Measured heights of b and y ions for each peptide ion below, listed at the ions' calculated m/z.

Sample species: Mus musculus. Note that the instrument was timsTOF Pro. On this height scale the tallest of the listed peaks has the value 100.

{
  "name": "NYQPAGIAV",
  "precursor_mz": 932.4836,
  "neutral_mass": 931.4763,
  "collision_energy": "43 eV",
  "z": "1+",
  "data": [[527.319, 100, "y6"], [744.367, 79, "b7"], [815.405, 43, "b8"], [406.172, 39, "b3"], [574.262, 38, "b5"], [818.441, 37, "y8"], [655.377, 35, "y7"], [631.283, 30, "b6"], [503.225, 14, "b4"]]
}

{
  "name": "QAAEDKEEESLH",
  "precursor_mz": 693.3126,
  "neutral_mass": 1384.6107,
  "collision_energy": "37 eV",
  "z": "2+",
  "data": [[485.235, 100, "y4"], [743.321, 59, "y6"], [871.416, 56, "y7"], [986.443, 52, "y8"], [356.193, 49, "y3"], [772.347, 38, "b7"], [400.183, 14, "b4"]]
}

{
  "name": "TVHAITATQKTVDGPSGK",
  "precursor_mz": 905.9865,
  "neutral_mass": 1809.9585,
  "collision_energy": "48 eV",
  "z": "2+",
  "data": [[560.267, 100, "y6"], [338.182, 69, "b3"], [659.336, 67, "y7"], [445.241, 62, "y5"], [409.219, 59, "b4"], [760.384, 56, "y8"], [388.219, 45, "y4"], [522.303, 35, "b5"], [623.351, 10, "b6"], [1016.537, 10, "y10"]]
}

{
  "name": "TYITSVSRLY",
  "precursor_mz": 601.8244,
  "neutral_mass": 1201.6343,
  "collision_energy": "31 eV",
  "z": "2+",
  "data": [[938.531, 100, "y8"], [825.446, 71, "y7"], [724.399, 67, "y6"], [637.367, 41, "y5"], [378.202, 39, "b3"], [538.298, 27, "y4"], [1021.568, 23, "b9"], [665.350, 20, "b6"], [451.266, 19, "y3"], [566.282, 19, "b5"], [908.484, 12, "b8"], [479.250, 11, "b4"]]
}

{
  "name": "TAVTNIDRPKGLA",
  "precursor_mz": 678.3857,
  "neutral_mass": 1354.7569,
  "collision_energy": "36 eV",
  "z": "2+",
  "data": [[487.251, 100, "b5"], [871.463, 92, "b8"], [485.308, 81, "y5"], [983.563, 64, "y9"], [1084.611, 62, "y10"], [641.409, 56, "y6"], [388.255, 52, "y4"], [869.520, 51, "y8"], [756.436, 49, "y7"], [373.208, 48, "b4"], [715.362, 45, "b7"]]
}

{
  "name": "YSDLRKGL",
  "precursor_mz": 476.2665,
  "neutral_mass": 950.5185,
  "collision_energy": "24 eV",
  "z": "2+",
  "data": [[788.462, 100, "y7"], [701.430, 83, "y6"], [586.404, 65, "y5"], [473.319, 30, "y4"], [366.130, 26, "b3"], [479.214, 21, "b4"], [635.315, 20, "b5"], [820.431, 19, "b7"], [763.410, 14, "b6"]]
}

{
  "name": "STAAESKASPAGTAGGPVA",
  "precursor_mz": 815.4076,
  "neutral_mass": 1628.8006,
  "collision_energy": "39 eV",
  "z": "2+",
  "data": [[884.447, 100, "y11"], [343.198, 73, "y4"], [746.368, 59, "b8"], [797.415, 58, "y10"], [930.453, 43, "b10"], [1083.579, 34, "y13"], [1001.490, 29, "b11"], [1058.511, 24, "b12"], [833.400, 23, "b9"]]
}

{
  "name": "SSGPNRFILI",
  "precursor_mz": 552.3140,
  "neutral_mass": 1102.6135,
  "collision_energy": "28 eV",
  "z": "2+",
  "data": [[859.442, 100, "b8"], [443.188, 61, "b5"], [746.358, 47, "b7"], [872.535, 47, "y7"], [661.440, 38, "y5"], [599.290, 34, "b6"], [929.557, 25, "y8"], [972.526, 25, "b9"]]
}

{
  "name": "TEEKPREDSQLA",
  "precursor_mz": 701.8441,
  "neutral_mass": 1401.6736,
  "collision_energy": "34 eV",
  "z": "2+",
  "data": [[331.198, 100, "y3"], [360.140, 95, "b3"], [533.257, 46, "y5"], [870.432, 45, "b7"], [915.453, 40, "y8"], [985.458, 36, "b8"]]
}

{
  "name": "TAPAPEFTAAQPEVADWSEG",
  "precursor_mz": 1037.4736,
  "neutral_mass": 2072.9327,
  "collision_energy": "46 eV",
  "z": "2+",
  "data": [[892.368, 100, "y8"], [1085.526, 54, "b11"], [664.257, 50, "y6"], [957.468, 32, "b10"], [989.421, 31, "y9"], [478.193, 27, "y4"], [714.346, 25, "b7"]]
}

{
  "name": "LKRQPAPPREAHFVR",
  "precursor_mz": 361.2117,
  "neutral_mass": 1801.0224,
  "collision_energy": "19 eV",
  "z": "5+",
  "data": [[554.804, 100, "y9(2+)"], [421.256, 53, "y3"], [506.278, 40, "y8(2+)"], [347.722, 31, "b6(2+)"], [398.287, 27, "b3"], [396.248, 25, "b7(2+)"], [622.865, 24, "b11(2+)"], [590.323, 23, "y10(2+)"], [312.203, 20, "b5(2+)"], [694.436, 17, "b6"], [758.394, 16, "y6"], [629.352, 13, "y5"], [558.315, 13, "y4"], [526.346, 13, "b4"], [457.751, 6, "y7(2+)"]]
}

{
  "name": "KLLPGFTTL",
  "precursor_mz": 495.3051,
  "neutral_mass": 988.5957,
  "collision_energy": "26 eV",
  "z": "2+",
  "data": [[635.340, 100, "y6"], [355.270, 72, "b3"], [656.413, 54, "b6"], [858.508, 54, "b8"], [452.323, 52, "b4"], [334.197, 46, "y3"], [748.424, 43, "y7"], [509.345, 36, "b5"], [757.461, 20, "b7"], [538.287, 19, "y5"]]
}

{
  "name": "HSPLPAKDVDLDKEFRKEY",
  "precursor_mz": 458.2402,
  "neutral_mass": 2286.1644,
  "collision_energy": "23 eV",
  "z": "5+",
  "data": [[742.388, 100, "y5"], [532.288, 97, "b5"], [530.775, 82, "b10(2+)"], [322.151, 79, "b3"], [500.267, 79, "y7(2+)"], [614.322, 78, "y9(2+)"], [423.727, 76, "b8(2+)"], [721.370, 65, "y11(2+)"], [778.883, 57, "y12(2+)"], [671.836, 54, "y10(2+)"], [842.931, 52, "y13(2+)"], [595.320, 46, "y4"], [435.235, 41, "b4"], [871.431, 39, "y6"], [878.449, 37, "y14(2+)"], [557.780, 30, "y8(2+)"], [603.325, 20, "b6"], [439.219, 19, "y3"]]
}

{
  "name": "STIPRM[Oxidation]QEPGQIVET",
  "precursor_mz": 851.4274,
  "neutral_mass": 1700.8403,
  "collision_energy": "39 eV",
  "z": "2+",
  "data": [[743.393, 100, "y7"], [348.177, 73, "y3"], [702.360, 69, "b6"], [959.461, 68, "b8"], [646.341, 61, "y6"], [555.325, 51, "b5"], [1056.514, 46, "b9"], [1000.495, 38, "y9"], [872.436, 38, "y8"], [830.419, 31, "b7"]]
}